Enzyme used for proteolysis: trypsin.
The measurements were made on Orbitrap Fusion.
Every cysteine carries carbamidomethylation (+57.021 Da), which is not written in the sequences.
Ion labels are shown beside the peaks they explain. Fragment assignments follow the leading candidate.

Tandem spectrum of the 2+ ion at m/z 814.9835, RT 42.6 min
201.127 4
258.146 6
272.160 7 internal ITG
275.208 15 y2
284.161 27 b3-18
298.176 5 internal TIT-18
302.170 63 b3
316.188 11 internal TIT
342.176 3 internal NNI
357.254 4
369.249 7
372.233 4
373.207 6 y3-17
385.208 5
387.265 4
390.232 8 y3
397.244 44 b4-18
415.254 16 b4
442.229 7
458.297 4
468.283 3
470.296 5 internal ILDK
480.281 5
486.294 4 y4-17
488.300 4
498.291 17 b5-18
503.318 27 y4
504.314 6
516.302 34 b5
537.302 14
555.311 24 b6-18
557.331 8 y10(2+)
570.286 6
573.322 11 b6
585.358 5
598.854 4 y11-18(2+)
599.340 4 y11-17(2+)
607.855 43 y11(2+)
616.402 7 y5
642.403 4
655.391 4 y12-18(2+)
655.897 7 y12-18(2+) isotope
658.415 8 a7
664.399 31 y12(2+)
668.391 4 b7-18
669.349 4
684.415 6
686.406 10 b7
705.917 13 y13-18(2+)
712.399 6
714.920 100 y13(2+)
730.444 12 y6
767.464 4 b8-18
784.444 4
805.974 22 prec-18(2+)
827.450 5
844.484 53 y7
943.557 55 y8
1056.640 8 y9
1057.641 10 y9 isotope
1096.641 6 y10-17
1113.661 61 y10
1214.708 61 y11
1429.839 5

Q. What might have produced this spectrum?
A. {"SITITGLVNNILDKK": "99%"}

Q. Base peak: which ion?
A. m/z 714.920 is y13(2+): the last 13 residues (TITGLVNNILDKK), charge 2+.

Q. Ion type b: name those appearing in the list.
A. b3, b4, b5, b6 and b7.

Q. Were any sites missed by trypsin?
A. After K14; 1 in total.